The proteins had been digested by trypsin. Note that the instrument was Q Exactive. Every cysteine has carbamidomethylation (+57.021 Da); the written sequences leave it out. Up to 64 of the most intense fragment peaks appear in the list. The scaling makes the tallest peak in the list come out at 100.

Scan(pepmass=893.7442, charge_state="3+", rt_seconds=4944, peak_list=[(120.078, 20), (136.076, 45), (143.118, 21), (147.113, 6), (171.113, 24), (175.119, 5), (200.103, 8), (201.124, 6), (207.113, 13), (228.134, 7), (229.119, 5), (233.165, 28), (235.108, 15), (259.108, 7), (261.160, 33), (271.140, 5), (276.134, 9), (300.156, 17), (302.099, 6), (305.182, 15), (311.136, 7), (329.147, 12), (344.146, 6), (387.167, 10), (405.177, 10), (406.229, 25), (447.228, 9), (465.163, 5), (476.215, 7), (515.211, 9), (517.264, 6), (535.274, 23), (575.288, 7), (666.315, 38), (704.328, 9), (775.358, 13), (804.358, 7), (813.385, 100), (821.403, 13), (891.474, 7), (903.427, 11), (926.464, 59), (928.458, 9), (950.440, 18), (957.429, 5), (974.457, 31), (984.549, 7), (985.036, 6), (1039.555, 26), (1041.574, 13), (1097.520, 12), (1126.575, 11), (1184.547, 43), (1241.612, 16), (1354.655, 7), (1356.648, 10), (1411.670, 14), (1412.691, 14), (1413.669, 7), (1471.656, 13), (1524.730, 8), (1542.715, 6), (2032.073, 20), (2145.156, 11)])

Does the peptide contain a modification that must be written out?
Yes. Reportable: deamidation on N14.

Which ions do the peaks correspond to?
ion	m/z
y1 +K	147.113
y3 +SA	305.182
y4 +T	406.229
y5 +E	535.274
y6 +M	666.315
y7 +F	813.385
y8 +L	926.464
y9 +L	1039.555
y10 +S	1126.575
y11 +N(deam)	1241.612
y12 +D	1356.648
y13 +D	1471.656
y14 +A	1542.715
b2 +AV	171.113
b3 +E	300.156
b4 +F	447.228
b5 +Q	575.288
b6 +E	704.328
b7 +A	775.358
b8 +Q	903.427
b9 +A	974.457
y2-NH3	201.124
y5-H2O	517.264
b9-NH3	957.429
a2	143.118
int. AQ	200.103
int. AY-CO	207.113
int. VE	229.119
int. LF-CO	233.165
int. AY	235.108
int. LF	261.160
int. AQA	271.140
int. FQ	276.134
int. ADD	302.099
int. QEA-H2O	311.136
int. QEA	329.147
int. EFQ-H2O	387.167
int. EFQ	405.177
int. YADD	465.163
int. FQEA	476.215
imm(Y)	136.076

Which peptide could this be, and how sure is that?
AVEFQEAQAYADDN(deam)SLLFMETSAK
Reliability: 99%

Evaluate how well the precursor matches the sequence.
The expected m/z is 893.7425, making the error +1.9 ppm.

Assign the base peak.
It is y7 at m/z 813.385: the last 7 residues (FMETSAK), charge 1+.

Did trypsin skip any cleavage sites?
The peptide contains none.